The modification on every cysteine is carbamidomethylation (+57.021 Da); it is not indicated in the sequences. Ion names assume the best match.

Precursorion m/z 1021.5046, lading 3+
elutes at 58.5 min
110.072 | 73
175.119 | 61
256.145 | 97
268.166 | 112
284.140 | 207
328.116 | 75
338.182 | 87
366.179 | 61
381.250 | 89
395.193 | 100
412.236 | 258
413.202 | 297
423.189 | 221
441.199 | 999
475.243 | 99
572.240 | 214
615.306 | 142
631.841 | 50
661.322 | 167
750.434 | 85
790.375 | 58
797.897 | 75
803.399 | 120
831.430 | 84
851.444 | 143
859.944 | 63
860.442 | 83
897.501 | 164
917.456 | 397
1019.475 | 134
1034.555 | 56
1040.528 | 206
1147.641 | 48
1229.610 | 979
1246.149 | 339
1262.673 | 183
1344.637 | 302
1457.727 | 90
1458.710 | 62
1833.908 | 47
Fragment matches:
  175.119 y1
  338.182 y2
  475.243 y3
  661.322 y4
  1019.475 y7
  1229.610 y9
  615.306 y9++
  1344.637 y10
  1457.727 y11
  797.897 y12++
  1040.528 y16++
  1246.149 y19++
  328.116 b3
  441.199 b4
  572.240 b5
  803.399 b13++
  859.944 b14++
  1833.908 b15
  917.456 b15++
  423.189 b4-H2O
  413.202 a4
  256.145 internal PW-CO
  284.140 internal PW
  366.179 internal HLD
  412.236 internal PWK
  750.434 internal PWKPQL
  110.072 immonium H
  860.442 b14++ 13C
ID: [-17.0265]-QESLMPWKPQLFHLDPITQEWHYR
Probability correct: 0.99
Modified residues: cyclisation to pyroglutamate on the N-terminus
Chemical formula: C144H204N36O37S
Monoisotopic mass: 3061.4909 Da
Error: +0.4 ppm
Share of listed intensity explained: 84%
Species: Homo sapiens
Order not shown by the fragments: Q1-S3, P6-K8, P9-F12, P16-I17, T18-E20

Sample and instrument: Species sampled: Homo sapiens. Digest: trypsin. The method of fragmentation was HCD.